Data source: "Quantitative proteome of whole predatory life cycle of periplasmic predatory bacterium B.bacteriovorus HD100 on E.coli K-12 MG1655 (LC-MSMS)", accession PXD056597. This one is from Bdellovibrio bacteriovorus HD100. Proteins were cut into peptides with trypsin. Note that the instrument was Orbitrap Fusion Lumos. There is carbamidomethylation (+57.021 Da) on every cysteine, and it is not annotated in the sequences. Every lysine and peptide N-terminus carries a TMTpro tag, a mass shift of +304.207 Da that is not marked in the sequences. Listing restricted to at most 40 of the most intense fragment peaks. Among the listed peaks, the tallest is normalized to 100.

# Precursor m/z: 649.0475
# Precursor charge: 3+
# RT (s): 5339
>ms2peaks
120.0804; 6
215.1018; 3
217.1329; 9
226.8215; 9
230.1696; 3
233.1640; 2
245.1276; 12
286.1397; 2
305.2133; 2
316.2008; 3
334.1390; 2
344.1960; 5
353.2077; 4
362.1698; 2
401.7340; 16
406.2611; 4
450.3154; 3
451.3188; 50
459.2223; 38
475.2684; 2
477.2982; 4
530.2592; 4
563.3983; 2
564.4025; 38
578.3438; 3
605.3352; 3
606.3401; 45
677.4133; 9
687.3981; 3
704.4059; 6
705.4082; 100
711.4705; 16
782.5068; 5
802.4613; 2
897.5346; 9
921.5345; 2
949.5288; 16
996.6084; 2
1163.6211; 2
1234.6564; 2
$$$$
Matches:
1. TAEVPFVDAFIK	99%
Precursor mass error: -0.6 ppm | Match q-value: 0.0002 | Order taken from the database: none
Peak labels: [(120.0804, "immonium F"), (215.1018, "internal VD"), (217.1329, "internal PF-CO"), (245.1276, "internal PF"), (286.1397, "internal VDA"), (305.2133, "cleaved tag"), (334.1390, "internal DAF"), (344.1960, "internal VPF"), (362.1698, "internal FVD"), (406.2611, "b1"), (451.3188, "y1"), (459.2223, "internal PFVD"), (477.2982, "b2"), (530.2592, "internal PFVDA"), (564.4025, "y2"), (578.3438, "a3"), (606.3401, "b3"), (677.4133, "a4"), (687.3981, "b4-H2O"), (705.4082, "b4"), (711.4705, "y3"), (782.5068, "y4"), (802.4613, "b5"), (897.5346, "y5"), (921.5345, "a6"), (949.5288, "b6"), (996.6084, "y6"), (1163.6211, "b8"), (1234.6564, "b9")]